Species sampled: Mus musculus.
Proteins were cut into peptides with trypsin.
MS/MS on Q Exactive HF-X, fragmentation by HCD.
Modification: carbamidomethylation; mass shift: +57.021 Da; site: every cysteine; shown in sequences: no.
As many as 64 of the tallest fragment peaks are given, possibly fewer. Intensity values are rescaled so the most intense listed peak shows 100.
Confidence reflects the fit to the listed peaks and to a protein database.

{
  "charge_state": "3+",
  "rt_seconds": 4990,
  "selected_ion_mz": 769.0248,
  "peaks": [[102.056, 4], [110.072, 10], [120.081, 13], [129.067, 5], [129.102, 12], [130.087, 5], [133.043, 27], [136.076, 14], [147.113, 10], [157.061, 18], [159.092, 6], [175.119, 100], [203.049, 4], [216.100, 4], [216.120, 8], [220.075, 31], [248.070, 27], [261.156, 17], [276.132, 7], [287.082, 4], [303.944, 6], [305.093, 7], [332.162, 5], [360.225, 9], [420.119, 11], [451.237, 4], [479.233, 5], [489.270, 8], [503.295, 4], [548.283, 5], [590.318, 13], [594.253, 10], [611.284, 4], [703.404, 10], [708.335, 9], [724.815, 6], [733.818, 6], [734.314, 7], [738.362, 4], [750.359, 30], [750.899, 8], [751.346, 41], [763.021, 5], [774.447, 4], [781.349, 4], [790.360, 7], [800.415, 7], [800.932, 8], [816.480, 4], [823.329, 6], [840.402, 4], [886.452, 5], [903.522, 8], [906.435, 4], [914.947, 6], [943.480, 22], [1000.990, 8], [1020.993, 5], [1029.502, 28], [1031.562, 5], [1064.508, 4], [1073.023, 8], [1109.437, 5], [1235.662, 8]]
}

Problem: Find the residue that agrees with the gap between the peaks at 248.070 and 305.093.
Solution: The match is glycine (G): gap 57.023, residue mass 57.021.

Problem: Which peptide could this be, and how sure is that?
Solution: {"CSGN[Deamidated]GGGDVHQGFQSLLTEVNK": "high, 99%"}

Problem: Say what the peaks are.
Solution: 147.113 y1, 261.156 y2, 360.225 y3, 489.270 y4, 590.318 y5, 703.404 y6, 816.480 y7, 903.522 y8, 1031.562 y9, 1235.662 y11, 750.899 y13^2+, 886.452 y16^2+, 943.480 y18^2+, 1000.990 y19^2+, 1029.502 y20^2+, 1073.023 y21^2+, 248.070 b2, 305.093 b3, 420.119 b4, 129.102 y1-H2O, 130.087 y1-NH3, 1020.993 y20-NH3^2+, 1064.508 y21-NH3^2+, 287.082 b3-H2O, 133.043 a1, 220.075 a2, 763.021 prec-H2O^3+, 216.100 int(QS), 102.056 E immonium, 110.072 H immonium, 120.081 F immonium

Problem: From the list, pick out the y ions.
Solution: y1, y2, y3, y4, y5, y6, y7, y8, y9, y11, y13, y16, y18, y19, y20 and y21.

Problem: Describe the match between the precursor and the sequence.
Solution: Expected m/z 769.0220; deviation +3.7 ppm.

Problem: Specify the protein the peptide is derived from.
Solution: Serpin B6 (Serpinb6, Q60854), residues 62 to 83; number of other genes with the same peptide: 1.